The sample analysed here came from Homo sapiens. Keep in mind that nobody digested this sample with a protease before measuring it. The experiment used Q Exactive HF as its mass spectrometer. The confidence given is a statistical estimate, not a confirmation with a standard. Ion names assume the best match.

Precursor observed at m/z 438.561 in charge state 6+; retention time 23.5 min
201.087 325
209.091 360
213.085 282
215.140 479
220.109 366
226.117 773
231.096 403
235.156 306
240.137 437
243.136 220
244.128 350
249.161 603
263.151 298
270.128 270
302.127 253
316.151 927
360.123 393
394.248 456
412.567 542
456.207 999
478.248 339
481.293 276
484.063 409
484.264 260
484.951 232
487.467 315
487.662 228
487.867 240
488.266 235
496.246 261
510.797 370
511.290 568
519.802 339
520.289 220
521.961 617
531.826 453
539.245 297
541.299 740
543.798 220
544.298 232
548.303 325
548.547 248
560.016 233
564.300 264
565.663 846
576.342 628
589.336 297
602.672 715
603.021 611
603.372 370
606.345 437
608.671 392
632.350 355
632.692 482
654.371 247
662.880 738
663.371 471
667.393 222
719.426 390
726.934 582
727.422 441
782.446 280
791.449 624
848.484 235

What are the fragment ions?
456.207: internal DKPD
565.663: y14+++
662.880: y11++
791.449: y13++
726.934: y12++
531.826: y9++
606.345: y5
231.096: y2-H2O
360.123: internal PDM[+15.9949]
608.671: y15+++
719.426: y6
632.350: y16+++
478.248: y4
589.336: y10++
782.446: y13-H2O++
654.371: y11-NH3++
484.951: y12+++

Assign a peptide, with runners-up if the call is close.
[+42.0106]-SDKPDM[+15.9949]AEIEKFDKSKLKKTET - firm, 98%